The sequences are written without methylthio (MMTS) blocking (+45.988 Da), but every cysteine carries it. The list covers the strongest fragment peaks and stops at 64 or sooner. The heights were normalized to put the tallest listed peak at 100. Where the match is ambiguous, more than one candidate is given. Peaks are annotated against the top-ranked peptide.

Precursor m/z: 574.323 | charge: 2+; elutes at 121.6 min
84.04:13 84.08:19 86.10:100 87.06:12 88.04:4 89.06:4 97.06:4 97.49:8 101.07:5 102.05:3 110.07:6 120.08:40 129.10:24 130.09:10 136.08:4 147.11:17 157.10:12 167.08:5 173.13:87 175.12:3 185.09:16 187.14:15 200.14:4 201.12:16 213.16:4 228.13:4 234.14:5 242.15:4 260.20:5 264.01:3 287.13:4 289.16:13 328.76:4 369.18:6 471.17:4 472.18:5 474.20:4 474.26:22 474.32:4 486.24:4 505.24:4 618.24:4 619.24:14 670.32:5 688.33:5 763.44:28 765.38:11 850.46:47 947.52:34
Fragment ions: imm L/I (86.10), a2 (173.13), y8 (850.46), y9 (947.52), y7 (763.44), y1-H2O (129.10), y9(2+) (474.26), imm K-NH3 (84.08), y1 (147.11), PS internal (185.09), b2 (201.12), PS-CO internal (157.10), y1-NH3 (130.09), PS-H2O internal (167.08), y2 (260.20), y4 (474.32), PSSMA internal (474.20)
Putative peptide: SLPSSMATLLK
Estimated probability: 99%
Lower-ranked matches: none in contention
Chemical formula: C50H90N12O16S | Intensity explained: 66% | Bond coverage: 6 of 10 | From protein: Nucleoporin NUP85 (NUP85, P46673) | Species: Saccharomyces cerevisiae | Order not shown by the fragments: S1-L2, S5-A7, T8-L9

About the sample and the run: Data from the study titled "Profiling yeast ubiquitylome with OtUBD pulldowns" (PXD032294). Organism: Saccharomyces cerevisiae. Recorded for this sample: material: whole cell lysate, affinity pulldown eluate; medium: YPD; time: mid-exponential phase. Proteins were proteolysed with trypsin. Data were collected on Q Exactive.